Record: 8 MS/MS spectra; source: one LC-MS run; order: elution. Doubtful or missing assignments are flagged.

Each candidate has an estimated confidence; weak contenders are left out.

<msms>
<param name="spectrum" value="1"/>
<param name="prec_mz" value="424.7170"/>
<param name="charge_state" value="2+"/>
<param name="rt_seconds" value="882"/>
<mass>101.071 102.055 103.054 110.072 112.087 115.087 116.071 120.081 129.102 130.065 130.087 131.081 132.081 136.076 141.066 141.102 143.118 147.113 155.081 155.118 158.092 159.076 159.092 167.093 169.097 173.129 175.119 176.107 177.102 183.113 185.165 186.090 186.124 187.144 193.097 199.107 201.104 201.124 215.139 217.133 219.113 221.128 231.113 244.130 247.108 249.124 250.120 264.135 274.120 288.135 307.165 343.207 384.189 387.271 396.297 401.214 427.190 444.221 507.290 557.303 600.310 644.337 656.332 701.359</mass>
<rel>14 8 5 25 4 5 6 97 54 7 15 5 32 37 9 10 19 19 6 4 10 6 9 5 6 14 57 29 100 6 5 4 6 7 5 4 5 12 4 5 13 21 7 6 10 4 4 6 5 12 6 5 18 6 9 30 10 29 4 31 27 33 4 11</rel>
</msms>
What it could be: {"FTGVPD(cam)R": "weak"}
Ions assigned: y1 at 175.119, y3 at 444.221, y5 at 600.310, y6 at 701.359, b2 at 249.124, y1-NH3 at 158.092, y3-NH3 at 427.190, b2-H2O at 231.113, b3-H2O at 288.135, a2 at 221.128, imm. R-NH3 at 112.087, imm. F at 120.081

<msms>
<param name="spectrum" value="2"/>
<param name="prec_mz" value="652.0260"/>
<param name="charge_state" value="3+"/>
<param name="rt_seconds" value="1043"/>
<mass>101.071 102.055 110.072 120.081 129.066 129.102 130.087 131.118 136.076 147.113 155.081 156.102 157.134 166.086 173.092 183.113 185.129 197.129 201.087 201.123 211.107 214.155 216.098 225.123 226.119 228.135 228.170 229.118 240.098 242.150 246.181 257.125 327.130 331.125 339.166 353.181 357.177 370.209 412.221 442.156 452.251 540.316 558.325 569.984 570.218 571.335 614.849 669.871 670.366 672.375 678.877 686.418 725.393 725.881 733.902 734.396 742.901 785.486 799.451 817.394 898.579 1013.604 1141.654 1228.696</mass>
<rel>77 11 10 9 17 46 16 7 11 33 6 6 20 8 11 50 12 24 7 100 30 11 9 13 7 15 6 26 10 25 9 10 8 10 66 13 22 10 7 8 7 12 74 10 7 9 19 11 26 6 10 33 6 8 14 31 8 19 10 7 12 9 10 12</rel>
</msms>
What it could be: {"EVQLQQSGADLVKPGASVK": "moderate"}
Ions assigned: y1 at 147.113, y2 at 246.181, y6 at 558.325, y7 at 686.418, y8 at 785.486, y9 at 898.579, y10 at 1013.604, y12 at 1141.654, y12(2+) at 571.335, y13 at 1228.696, y13(2+) at 614.849, y14(2+) at 678.877, y15(2+) at 742.901, y16(2+) at 799.451, b2 at 229.118, b3 at 357.177, y1-H2O at 129.102, y1-NH3 at 130.087, y2-H2O at 228.170, y6-H2O at 540.316, y14-H2O(2+) at 669.871, y14-NH3(2+) at 670.366, y15-H2O(2+) at 733.902, y15-NH3(2+) at 734.396, b2-H2O at 211.107, b3-H2O at 339.166, b4-H2O at 452.251, a1 at 102.055, a2 at 201.123, internal GA at 129.066, internal PG at 155.081, internal QL-CO at 214.155, internal QS at 216.098, internal PGA at 226.119, internal VQ at 228.135, internal QL at 242.150, internal QQ at 257.125, internal SGAD at 331.125, internal QLQ at 370.209, internal PGASV at 412.221, imm. Q at 101.071

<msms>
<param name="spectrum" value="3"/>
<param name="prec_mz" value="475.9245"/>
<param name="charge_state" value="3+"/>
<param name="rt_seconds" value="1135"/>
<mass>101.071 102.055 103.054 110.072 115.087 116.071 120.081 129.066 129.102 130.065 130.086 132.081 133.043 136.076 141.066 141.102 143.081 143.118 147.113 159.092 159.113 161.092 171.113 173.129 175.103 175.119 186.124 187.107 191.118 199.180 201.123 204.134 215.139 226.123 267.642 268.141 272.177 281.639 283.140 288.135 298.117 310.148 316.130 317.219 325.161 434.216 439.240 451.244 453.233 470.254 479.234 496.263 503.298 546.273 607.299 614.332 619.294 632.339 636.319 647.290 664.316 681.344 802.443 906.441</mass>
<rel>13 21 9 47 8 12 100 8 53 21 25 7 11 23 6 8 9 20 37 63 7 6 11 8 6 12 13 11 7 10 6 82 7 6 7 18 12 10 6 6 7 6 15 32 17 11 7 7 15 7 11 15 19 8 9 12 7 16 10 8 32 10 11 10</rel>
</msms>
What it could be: {"(cam)-QRPGQGLEWIGK": "weak"}
Ions assigned: y1 at 147.113, y2 at 204.134, y3 at 317.219, y3(2+) at 159.113, y4 at 503.298, y5 at 632.339, y7 at 802.443, b3 at 439.240, b4 at 496.263, b6 at 681.344, y1-H2O at 129.102, y1-NH3 at 130.086, y2-H2O at 186.124, y2-NH3 at 187.107, y5-H2O at 614.332, b2-NH3 at 325.161, b4-NH3 at 479.234, b5-NH3 at 607.299, b6-NH3 at 664.316, b8-NH3 at 906.441, b8-H2O(2+) at 453.233, b9-H2O(2+) at 546.273, prec-NH3(3+) at 470.254, internal GL-CO at 143.118, internal GL at 171.113, internal PGQ at 283.140, internal EW-CO at 288.135, internal EW-H2O at 298.117, internal EW at 316.130, imm. Q at 101.071, imm. E at 102.055, imm. W at 159.092

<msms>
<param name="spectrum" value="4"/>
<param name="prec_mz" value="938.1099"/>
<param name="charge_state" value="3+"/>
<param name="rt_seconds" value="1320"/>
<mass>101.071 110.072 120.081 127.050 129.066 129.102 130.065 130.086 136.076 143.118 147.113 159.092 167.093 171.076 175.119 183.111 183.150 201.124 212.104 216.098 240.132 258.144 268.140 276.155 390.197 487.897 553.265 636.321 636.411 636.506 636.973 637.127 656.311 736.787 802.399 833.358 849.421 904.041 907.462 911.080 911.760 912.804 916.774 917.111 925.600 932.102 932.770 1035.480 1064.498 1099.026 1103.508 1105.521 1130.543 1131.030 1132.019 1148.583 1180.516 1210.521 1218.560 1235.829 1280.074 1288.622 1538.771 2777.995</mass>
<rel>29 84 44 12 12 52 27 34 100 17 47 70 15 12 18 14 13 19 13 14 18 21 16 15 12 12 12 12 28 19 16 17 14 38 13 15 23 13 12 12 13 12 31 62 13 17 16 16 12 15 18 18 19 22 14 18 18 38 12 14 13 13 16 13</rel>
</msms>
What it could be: {"QRPGQ(-nh3)GLEWIGM(ox)IHPNSGSTNYNEK": "very weak", "Q(-nh3)RPGQGLEWIGM(ox)IHPNSGSTNYNEK": "very weak"}
Localization is not certain.
Ions assigned, assuming the first: y1 at 147.113, y2 at 276.155, y3 at 390.197, y4 at 553.265, y11 at 1210.521, y19(2+) at 1103.508, y20(2+) at 1132.019, b8 at 849.421, b9 at 1035.480, b10 at 1148.583, b21(2+) at 1130.543, y1-H2O at 129.102, y1-NH3 at 130.086, y2-H2O at 258.144, b2-NH3 at 268.140, b20-H2O(2+) at 1064.498, a1 at 101.071, prec-CH4SO(3+) at 916.774, prec-H2O(3+) at 932.102, internal PN at 212.104, internal TN at 216.098, imm. H at 110.072, imm. Y at 136.076, imm. W at 159.092, prec-CH4SO(3+) M+1 at 917.111

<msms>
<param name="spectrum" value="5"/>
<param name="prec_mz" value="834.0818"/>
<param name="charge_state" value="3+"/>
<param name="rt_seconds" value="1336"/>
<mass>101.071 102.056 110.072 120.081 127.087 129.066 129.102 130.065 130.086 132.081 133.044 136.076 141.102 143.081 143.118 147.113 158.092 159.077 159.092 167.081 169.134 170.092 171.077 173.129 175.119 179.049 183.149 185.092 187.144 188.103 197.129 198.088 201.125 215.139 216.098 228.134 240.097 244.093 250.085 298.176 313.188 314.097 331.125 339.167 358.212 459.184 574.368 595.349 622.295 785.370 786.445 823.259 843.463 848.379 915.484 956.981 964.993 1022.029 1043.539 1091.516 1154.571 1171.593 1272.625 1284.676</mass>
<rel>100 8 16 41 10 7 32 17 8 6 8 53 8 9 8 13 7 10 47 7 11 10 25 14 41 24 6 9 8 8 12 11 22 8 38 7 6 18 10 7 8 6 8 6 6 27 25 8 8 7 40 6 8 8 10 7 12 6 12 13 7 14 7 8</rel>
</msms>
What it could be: {"(cam)-ASQDIGSSLNWLQQEPDGTIKR": "weak"}
Ions assigned: y1 at 175.119, y5 at 574.368, y7 at 786.445, y8 at 915.484, y9 at 1043.539, y10 at 1171.593, y11 at 1284.676, y17(2+) at 964.993, b1 at 129.066, b2 at 216.098, b4 at 459.184, y1-NH3 at 158.092, y10-NH3 at 1154.571, b2-H2O at 198.088, a1 at 101.071, a2 at 188.103, internal GT at 159.077, internal SL-CO at 173.129, internal TI-CO at 187.144, internal TI-H2O at 197.129, internal SL at 201.125, internal TI at 215.139, internal LN at 228.134, internal QD at 244.093, internal SQD at 331.125, imm. E at 102.056, imm. W at 159.092

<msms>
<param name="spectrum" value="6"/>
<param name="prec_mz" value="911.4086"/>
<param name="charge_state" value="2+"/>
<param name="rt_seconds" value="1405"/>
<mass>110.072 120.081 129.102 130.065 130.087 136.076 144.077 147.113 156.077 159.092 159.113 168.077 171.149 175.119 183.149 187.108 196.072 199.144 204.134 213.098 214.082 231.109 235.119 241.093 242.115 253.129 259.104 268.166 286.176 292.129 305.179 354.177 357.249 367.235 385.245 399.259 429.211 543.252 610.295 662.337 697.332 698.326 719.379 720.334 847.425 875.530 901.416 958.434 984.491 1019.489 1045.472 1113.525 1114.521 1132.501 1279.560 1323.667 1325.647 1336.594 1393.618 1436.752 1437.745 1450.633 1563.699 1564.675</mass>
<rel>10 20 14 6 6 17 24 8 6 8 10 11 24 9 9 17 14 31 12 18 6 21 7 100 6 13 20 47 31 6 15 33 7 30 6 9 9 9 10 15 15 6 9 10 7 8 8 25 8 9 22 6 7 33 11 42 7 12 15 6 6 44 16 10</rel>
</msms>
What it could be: {"(cam)-GSGIGGFSSGGGFSGGSFSR": "very weak", "(cam)-GSIGGGFSSGGGFSGGSFSR": "very weak"}
Two adjacent residues could be the other way round.
Ions assigned, assuming the first: y1 at 175.119, y6 at 610.295, y7 at 697.332, y9 at 901.416, y10 at 958.434, y14 at 1336.594, y15 at 1393.618, y16 at 1450.633, y17 at 1563.699, b3 at 259.104, b5 at 429.211, b8 at 720.334, b3-H2O at 241.093, b4-H2O at 354.177, a3 at 231.109, internal GFS at 292.129, imm. F at 120.081

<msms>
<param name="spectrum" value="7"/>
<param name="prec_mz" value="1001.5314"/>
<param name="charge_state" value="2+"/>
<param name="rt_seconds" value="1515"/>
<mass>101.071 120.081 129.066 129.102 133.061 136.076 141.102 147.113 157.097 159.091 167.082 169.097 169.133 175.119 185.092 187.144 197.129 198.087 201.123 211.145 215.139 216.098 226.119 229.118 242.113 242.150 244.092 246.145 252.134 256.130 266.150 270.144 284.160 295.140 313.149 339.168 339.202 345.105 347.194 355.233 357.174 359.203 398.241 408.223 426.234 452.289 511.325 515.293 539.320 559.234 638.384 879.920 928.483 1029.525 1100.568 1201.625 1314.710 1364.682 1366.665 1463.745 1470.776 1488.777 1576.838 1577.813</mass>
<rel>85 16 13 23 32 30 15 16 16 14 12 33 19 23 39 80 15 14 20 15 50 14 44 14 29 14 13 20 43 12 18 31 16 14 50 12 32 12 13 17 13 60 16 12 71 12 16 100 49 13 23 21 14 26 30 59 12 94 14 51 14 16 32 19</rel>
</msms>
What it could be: {"SPQLLVYTATNLADGVPSR": "moderate"}
Ions assigned: y1 at 175.119, y3 at 359.203, y5 at 515.293, y9 at 928.483, y10 at 1029.525, y11 at 1100.568, y12 at 1201.625, y13 at 1364.682, y14 at 1463.745, y15 at 1576.838, b2 at 185.092, b3 at 313.149, b4 at 426.234, b5 at 539.320, b6 at 638.384, b2-H2O at 167.082, b3-H2O at 295.140, b4-H2O at 408.223, a2 at 157.097, a4 at 398.241, a5 at 511.325, internal VP-CO at 169.133, internal VP at 197.129, internal TN-H2O at 198.087, internal TN at 216.098, internal PQ at 226.119, internal QL at 242.150, internal ADG at 244.092, internal VPS-H2O at 266.150, internal VPS at 284.160, internal PQL at 339.202, internal QLL at 355.233, internal LADG at 357.174, internal PQLL at 452.289, imm. Q at 101.071, imm. Y at 136.076

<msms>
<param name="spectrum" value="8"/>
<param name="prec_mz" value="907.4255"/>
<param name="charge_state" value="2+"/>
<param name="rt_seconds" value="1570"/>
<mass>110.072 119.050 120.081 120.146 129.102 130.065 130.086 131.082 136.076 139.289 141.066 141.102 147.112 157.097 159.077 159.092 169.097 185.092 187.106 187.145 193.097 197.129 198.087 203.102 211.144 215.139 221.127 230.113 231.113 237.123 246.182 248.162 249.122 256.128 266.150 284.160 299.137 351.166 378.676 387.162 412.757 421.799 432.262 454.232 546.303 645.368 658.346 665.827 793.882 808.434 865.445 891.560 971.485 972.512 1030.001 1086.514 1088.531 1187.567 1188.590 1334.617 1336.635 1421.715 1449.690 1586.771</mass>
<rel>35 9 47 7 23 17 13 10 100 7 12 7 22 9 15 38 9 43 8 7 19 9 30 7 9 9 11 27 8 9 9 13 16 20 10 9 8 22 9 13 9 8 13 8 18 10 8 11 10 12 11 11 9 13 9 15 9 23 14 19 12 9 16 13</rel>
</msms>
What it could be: {"ASGYTFTDYYVNWVK": "moderate"}
Ions assigned: y1 at 147.112, y2 at 246.182, y3 at 432.262, y4 at 546.303, y5 at 645.368, y6 at 808.434, y7 at 971.485, y8 at 1086.514, y9 at 1187.567, y10 at 1334.617, b2 at 159.077, y1-H2O at 129.102, y1-NH3 at 130.086, b2-H2O at 141.066, b3-H2O at 198.087, a2 at 131.082, internal TF-CO at 221.127, internal TF-H2O at 231.113, internal TF at 249.122, imm. F at 120.081, imm. Y at 136.076, imm. W at 159.092

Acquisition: Peptides were generated by digestion with trypsin. Mass spectrometer: Q Exactive HF. Fragmentation method: HCD.